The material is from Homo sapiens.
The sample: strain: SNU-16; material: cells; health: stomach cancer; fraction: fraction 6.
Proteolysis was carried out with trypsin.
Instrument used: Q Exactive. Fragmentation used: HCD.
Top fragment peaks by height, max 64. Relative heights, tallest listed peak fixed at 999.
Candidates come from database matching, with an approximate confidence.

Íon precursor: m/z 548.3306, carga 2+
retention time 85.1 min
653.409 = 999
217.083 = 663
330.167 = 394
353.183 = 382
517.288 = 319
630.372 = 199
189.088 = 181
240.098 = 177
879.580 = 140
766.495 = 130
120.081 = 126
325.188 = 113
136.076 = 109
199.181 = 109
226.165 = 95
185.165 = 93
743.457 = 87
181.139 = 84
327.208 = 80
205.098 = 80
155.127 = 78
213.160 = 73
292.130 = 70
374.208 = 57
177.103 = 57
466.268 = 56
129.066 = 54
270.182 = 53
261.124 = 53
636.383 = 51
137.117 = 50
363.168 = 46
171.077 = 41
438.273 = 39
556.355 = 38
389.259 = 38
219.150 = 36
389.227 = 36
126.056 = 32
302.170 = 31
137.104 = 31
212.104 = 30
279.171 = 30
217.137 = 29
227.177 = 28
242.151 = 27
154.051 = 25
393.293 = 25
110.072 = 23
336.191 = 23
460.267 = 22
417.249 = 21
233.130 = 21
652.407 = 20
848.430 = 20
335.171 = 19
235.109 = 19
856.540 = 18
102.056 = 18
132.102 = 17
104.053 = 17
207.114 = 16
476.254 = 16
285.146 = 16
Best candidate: SELIPYLVR[Label:13C(6)]
ID confidence: 99%
Modifications: a heavy SILAC label on R9; Monoisotopic mass: 1094.6431 Da; Precursor mass error: +3.2 ppm; Bonds covered: 6 of 8; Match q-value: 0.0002; Residues the ladder does not order: S1-E2, L7-V8
Peaks accounted for: imm. E 102.056; imm. Y 136.076; y1+ 181.139; internal-LV-CO 185.165; a2+ 189.088; internal-LI-CO 199.181; internal-LV 213.160; b2+ 217.083; internal-LI 227.177; internal-PY-CO 233.130; internal-PY 261.124; a3+ 302.170; y5++ 327.208; b3+ 330.167; internal-IPY 374.208; y3+ 393.293; y4+ 556.355; y5-NH3+ 636.383; y5+ 653.409; y6+ 766.495; y7+ 879.580